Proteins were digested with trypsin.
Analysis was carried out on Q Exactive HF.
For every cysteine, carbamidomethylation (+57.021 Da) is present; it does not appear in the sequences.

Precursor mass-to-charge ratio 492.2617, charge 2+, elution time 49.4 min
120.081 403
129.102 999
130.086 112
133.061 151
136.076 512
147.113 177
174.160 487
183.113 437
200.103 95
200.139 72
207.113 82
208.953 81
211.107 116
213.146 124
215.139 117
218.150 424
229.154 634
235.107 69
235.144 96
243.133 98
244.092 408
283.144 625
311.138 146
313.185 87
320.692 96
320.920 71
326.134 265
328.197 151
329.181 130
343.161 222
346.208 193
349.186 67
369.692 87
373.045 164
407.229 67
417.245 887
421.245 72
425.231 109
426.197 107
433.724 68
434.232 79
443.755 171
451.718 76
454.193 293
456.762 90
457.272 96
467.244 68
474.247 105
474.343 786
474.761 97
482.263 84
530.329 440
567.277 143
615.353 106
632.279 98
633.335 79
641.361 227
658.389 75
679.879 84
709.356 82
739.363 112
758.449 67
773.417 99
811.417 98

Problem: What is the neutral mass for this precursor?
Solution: 982.509 Da, obtained as 2 × (m/z − 1.00728).

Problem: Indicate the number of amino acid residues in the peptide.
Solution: The peptide is 9 residues long.

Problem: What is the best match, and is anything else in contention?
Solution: [-17.0265]-QVDQLAQAK [near certain]

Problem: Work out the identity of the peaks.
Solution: y1-H2O (129.102), y1-NH3 (130.086), y1 (147.113), a2 (183.113), y2-H2O (200.139), b2 (211.107), y2 (218.150), internal QLA (313.185), b3 (326.134), y3-H2O (328.197), y3-NH3 (329.181), internal VDQ (343.161), y3 (346.208), y4 (417.245), a4 (426.197), b4 (454.193), y5 (530.329), b5 (567.277), y6-NH3 (641.361), y6 (658.389), y7 (773.417)